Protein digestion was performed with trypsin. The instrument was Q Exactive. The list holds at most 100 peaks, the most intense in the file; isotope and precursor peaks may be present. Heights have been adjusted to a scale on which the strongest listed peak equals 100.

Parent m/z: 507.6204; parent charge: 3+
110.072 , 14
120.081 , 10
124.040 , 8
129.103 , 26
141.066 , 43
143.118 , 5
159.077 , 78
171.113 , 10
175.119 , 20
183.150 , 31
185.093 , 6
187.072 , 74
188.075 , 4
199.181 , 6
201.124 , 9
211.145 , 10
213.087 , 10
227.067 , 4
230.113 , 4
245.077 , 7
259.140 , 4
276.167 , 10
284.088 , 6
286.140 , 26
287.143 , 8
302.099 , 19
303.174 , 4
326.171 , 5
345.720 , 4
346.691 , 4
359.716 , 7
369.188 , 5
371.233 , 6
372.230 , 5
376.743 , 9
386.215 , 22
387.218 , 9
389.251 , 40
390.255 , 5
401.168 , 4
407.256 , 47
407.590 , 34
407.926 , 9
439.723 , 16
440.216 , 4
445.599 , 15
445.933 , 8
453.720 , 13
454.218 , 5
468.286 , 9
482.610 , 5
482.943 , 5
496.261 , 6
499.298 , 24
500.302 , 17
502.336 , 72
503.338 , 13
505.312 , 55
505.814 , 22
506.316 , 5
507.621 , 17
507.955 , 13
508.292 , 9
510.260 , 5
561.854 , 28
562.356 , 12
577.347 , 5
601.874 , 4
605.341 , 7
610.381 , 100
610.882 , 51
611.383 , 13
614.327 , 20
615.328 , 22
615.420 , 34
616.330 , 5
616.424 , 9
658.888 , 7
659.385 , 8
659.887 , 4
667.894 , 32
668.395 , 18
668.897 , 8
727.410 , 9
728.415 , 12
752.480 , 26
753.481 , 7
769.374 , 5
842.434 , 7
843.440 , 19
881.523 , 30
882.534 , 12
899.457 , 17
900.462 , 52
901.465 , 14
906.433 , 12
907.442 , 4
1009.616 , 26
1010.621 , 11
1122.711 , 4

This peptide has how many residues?
Residue count: 13.

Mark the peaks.
110.072 imm H, 159.077 a2, 175.119 y1, 183.150 int. PI-CO, 185.093 int. DP-CO, 187.072 b2, 188.075 b2+i, 211.145 int. PI, 213.087 int. DP, 227.067 int. ED-H2O, 245.077 int. ED, 259.140 y2-NH3, 276.167 y2, 284.088 b3-H2O, 302.099 b3, 326.171 int. DPI, 371.233 int. IKE, 376.743 y6^2, 389.251 y3, 390.255 y3+i, 407.256 y10^3, 407.590 y10^3+i, 407.926 y10^3+2i, 445.599 y11^3, 445.933 y11^3+i, 453.720 b8^2, 454.218 b8^2+i, 468.286 int. PIKE, 502.336 y4, 503.338 y4+i, 505.312 y8^2, 505.814 y8^2+i, 506.316 y8^2+2i, 507.621 p^3, 507.955 p^3+i, 508.292 int. IKEH, 510.260 b9^2, 561.854 y9^2, 562.356 y9^2+i, 605.341 int. PIKEH, 610.381 y10^2, 610.882 y10^2+i, 611.383 y10^2+2i, 615.420 y5, 616.424 y5+i, 658.888 y11-H2O^2, 659.385 y11-NH3^2, 659.887 y11-NH3^2+i, 667.894 y11^2, 668.395 y11^2+i, 668.897 y11^2+2i, 752.480 y6, 753.481 y6+i, 769.374 b7, 881.523 y7, 882.534 y7+i, 906.433 b8, 907.442 b8+i, 1009.616 y8, 1010.621 y8+i, 1122.711 y9

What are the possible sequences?
1) GEDPIKEHLLLTR	0.99